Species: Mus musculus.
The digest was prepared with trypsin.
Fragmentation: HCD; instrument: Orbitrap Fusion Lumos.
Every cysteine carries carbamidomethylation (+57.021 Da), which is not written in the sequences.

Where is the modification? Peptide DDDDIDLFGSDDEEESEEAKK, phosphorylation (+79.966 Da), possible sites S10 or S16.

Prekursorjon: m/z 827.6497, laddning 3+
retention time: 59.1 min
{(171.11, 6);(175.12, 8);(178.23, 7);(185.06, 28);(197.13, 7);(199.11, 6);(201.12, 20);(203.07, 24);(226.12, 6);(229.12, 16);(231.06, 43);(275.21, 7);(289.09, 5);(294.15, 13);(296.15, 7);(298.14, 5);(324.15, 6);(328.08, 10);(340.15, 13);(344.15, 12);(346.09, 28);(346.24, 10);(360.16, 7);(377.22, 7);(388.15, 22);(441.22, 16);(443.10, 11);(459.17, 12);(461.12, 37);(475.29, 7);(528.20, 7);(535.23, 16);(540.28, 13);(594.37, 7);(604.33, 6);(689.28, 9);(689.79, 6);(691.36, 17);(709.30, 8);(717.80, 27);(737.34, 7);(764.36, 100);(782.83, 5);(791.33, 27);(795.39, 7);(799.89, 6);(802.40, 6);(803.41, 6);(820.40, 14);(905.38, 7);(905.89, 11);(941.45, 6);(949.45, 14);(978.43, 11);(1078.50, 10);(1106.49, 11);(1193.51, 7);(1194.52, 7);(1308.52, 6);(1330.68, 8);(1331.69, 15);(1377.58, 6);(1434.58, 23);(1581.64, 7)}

The modification must be on S10, not on S16, to fit y6 at 691.36, y7 at 820.40 and y8 at 949.45. Position of the modification: S10. Written out: DDDDIDLFGS[+79.9663]DDEEESEEAKK.

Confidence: 0.99
Peak identities:
201.12: int DI-CO
203.07: a2
229.12: int DI
231.06: b2
275.21: y2
328.08: b3-H2O
344.15: int DDI
346.09: b3
346.24: y3
443.10: b4-H2O
459.17: int DDDI
461.12: b4
475.29: y4
604.33: y5
689.28: y12-H3PO4 2+
691.36: y6
717.80: y13-H3PO4 2+
791.33: y14-H3PO4 2+
802.40: y7-H2O
803.41: y7-H2O M+1
820.40: y7
905.38: y16-H3PO4 2+
905.89: y16-H3PO4 2+ M+1
949.45: y8
1078.50: y9
1193.51: y10
1194.52: y10 M+1
1308.52: y11
1377.58: y12-H3PO4
1434.58: y13-H3PO4
1581.64: y14-H3PO4